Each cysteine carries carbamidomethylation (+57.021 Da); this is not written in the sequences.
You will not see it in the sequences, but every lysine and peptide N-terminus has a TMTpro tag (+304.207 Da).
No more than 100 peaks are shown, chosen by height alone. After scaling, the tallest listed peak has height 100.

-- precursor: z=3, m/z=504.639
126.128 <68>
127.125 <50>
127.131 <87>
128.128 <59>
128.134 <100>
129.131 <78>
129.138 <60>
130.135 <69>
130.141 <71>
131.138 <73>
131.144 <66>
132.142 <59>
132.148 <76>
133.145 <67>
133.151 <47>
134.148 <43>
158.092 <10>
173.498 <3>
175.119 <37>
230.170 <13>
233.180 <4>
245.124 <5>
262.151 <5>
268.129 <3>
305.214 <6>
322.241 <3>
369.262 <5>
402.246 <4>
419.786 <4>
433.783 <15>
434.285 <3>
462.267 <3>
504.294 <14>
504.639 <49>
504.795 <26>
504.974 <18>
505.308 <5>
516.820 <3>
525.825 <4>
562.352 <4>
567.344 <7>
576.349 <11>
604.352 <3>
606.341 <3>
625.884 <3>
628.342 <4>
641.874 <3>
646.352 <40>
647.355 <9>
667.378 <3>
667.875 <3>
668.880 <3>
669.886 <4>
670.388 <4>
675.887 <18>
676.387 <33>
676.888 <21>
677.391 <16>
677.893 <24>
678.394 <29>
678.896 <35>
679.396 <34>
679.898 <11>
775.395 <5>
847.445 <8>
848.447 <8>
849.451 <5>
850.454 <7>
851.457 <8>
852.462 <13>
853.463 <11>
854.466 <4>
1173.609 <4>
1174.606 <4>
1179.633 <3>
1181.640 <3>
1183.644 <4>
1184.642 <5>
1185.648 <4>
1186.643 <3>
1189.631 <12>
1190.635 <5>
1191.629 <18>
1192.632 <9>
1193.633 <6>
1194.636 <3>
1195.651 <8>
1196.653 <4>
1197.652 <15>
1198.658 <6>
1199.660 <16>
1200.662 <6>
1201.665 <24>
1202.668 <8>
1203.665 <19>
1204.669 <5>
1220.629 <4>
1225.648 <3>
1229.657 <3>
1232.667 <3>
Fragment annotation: 175.119 is y1 +R, 262.151 is y2 +S, 462.267 is y4 +TV, 646.352 is y6 +PS, 775.395 is y7 +E, 369.262 is b1++ +K, 433.783 is b2++ +E, 525.825 is b4++ +PS, 576.349 is b5++ +T, 625.884 is b6++ +V, 158.092 is y1-NH3, 245.124 is y2-NH3, 628.342 is y6-H2O, 516.820 is b4-H2O++, 567.344 is b5-H2O++, 504.639 is p+++, 305.214 is intact tag, 126.128 is tag reporter, 127.125 is tag reporter, 127.131 is tag reporter, 128.128 is tag reporter, 128.134 is tag reporter, 129.131 is tag reporter, 129.138 is tag reporter, 130.135 is tag reporter, 130.141 is tag reporter, 131.138 is tag reporter, 131.144 is tag reporter, 132.142 is tag reporter, 132.148 is tag reporter, 133.145 is tag reporter, 133.151 is tag reporter, 134.148 is tag reporter, 434.285 is b2++ isotope, 504.974 is p+++ isotope, 505.308 is p+++ 2nd isotope, 647.355 is y6 isotope
Best match: KEPSTVSR
Assignment confidence: very high
Next best: n/a
Calculated mass: 1510.8964 Da | Cleavages seen: 6 of 7 | Source protein: Microtubule-associated protein 2 (Map2, P15146) | Protein positions: 1455-1462 | Residues the ladder does not order: P3-S4

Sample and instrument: Taxonomy: Rattus norvegicus. Proteolysis was carried out with trypsin. The peptide ions were fragmented by HCD; the mass spectrometer was Orbitrap Fusion.